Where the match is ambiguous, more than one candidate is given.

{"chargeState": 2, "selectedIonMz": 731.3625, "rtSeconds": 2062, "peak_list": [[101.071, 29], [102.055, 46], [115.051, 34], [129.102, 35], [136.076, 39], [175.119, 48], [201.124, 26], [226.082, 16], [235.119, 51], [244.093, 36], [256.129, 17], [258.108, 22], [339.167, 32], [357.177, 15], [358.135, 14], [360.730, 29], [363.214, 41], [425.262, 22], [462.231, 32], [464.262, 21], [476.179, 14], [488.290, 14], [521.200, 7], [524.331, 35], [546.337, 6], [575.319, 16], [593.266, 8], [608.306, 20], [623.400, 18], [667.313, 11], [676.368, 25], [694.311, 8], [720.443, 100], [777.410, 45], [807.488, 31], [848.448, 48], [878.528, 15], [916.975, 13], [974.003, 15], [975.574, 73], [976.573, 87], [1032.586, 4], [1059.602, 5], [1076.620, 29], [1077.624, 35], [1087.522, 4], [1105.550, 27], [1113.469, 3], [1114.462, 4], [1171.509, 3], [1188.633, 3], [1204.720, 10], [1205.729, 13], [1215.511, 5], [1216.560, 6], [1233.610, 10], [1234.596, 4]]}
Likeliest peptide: EVQEQATTLGTER
How sure: firm, 99%
Molecular formula: C59H100N18O25
Calculated mass: 1460.7107 Da
Explained intensity: 30%
Cleavages seen: 8 of 12
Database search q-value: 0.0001
Measured neutral mass: 1460.710 Da
Order not fixed by the main ion series: E1-V2, E4-Q5, G10-E12
Labelled peaks: [(175.119, "y1"), (462.231, "y4"), (575.319, "y5"), (676.368, "y6"), (777.410, "y7"), (848.448, "y8"), (1105.550, "y10"), (1233.610, "y11"), (357.177, "b3"), (608.306, "y11-H2O^2"), (339.167, "b3-H2O"), (102.055, "a1"), (201.124, "a2"), (101.071, "imm Q")]

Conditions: The sample material stems from Mus musculus. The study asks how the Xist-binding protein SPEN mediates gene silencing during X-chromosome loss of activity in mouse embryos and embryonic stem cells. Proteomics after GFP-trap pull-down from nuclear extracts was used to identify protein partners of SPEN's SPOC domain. Protease: trypsin. MS/MS on Q Exactive HF-X, fragmentation by HCD.